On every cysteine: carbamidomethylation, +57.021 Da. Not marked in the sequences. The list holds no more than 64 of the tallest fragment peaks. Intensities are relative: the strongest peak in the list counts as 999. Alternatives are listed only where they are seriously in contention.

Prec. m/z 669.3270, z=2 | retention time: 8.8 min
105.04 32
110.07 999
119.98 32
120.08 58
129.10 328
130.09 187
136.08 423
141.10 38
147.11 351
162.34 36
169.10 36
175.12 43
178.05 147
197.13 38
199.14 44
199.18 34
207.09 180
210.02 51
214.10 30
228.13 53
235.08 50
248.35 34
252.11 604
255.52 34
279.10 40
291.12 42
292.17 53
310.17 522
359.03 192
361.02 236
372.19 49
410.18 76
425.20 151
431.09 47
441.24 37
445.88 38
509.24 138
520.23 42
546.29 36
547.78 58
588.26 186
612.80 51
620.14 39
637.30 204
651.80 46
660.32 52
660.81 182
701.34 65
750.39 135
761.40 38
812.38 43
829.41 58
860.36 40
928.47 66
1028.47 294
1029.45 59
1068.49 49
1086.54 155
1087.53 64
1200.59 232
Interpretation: HNSAVQIYDYK
Posterior probability: 0.99
Other candidates: none
Calculated mass: 1336.6412 Da
Precursor mass error: -1.3 ppm
Matched intensity: 75%
Bonds covered: 9 of 10
From protein: Major vault protein alpha (mvpA, P34118)
Location: 449-459
Species: Dictyostelium discoideum
Precursor neutral mass: 1336.639 Da
Order not fixed by the main ion series: S3-A4
Identified fragments:
105.04 32 n/a
110.07 999 imm H
119.98 32 n/a
120.08 58 n/a
129.10 328 y1-H2O
130.09 187 y1-NH3
136.08 423 imm Y
141.10 38 n/a
147.11 351 y1
162.34 36 n/a
169.10 36 n/a
175.12 43 n/a
178.05 147 n/a
197.13 38 n/a
199.14 44 n/a
199.18 34 n/a
207.09 180 n/a
210.02 51 n/a
214.10 30 n/a
228.13 53 internal VQ
235.08 50 b2-NH3
248.35 34 n/a
252.11 604 b2
255.52 34 n/a
279.10 40 internal YD
291.12 42 n/a
292.17 53 y2-H2O
310.17 522 y2
359.03 192 n/a
361.02 236 n/a
372.19 49 internal NSAV
410.18 76 b4
425.20 151 y3
431.09 47 n/a
441.24 37 n/a
445.88 38 n/a
509.24 138 b5
520.23 42 internal QIYD
546.29 36 n/a
547.78 58 n/a
588.26 186 y4
612.80 51 n/a
620.14 39 n/a
637.30 204 b6
651.80 46 n/a
660.32 52 parent-H2O²⁺
660.81 182 parent-NH3²⁺
701.34 65 y5
750.39 135 b7
761.40 38 n/a
812.38 43 y6-NH3
829.41 58 y6
860.36 40 n/a
928.47 66 y7
1028.47 294 b9
1029.45 59 n/a
1068.49 49 n/a
1086.54 155 y9
1087.53 64 n/a
1200.59 232 y10

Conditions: Species listed for the study: Dictyostelium discoideum and Salmonella enterica subsp. enterica serovar Typhimurium str. 14028S. Recorded for this sample: fraction: gel slice 3. Proteolysis was carried out with trypsin. Instrument: Q Exactive, HCD.